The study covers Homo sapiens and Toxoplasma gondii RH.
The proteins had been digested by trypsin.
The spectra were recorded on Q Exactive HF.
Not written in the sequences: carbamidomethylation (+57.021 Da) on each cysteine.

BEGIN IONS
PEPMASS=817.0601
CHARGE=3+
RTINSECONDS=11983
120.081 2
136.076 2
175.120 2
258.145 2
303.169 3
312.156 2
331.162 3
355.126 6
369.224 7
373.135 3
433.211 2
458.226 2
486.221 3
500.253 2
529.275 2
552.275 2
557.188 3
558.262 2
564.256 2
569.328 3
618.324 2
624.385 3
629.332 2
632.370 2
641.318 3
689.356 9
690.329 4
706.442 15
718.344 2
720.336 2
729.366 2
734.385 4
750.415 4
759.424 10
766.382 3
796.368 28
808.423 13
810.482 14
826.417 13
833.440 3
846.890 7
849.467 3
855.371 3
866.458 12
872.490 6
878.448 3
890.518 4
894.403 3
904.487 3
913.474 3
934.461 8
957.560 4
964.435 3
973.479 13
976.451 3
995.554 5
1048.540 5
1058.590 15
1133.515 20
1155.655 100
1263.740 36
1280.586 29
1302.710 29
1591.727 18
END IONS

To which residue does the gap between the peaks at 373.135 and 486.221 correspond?
The interval measures 113.086 and matches leucine or isoleucine (L/I), residue mass 113.084.

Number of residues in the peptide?
Residues: 21.

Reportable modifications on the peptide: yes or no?
None to report.

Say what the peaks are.
175.120: y1 +R; 618.324: y5; 689.356: y6 +A; 826.417: y7 +H; 973.479: y8 +F; 1133.515: y9 +C; 1280.586: y10 +F; 690.329: y11 2+ +V; 1591.727: y13 +PD; 796.368: y13 2+; 846.890: y14 2+ +T; 373.135: b3 +EEN; 486.221: b4 +L; 500.253: y4-NH3; 558.262: y9-H2O 2+; 355.126: b3-H2O; 458.226: a4; 312.156: internal PDV; 120.081: imm(F)

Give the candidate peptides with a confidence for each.
EENLISATPDVFCFHATENVR (0.90)
Likely interfering peptide: SSGVFPTFSVAAIPPR/2 at m/z 816.95, with 331.162: b4; 369.224: y3; 624.385: y6; 810.482: y8; 1155.655: y11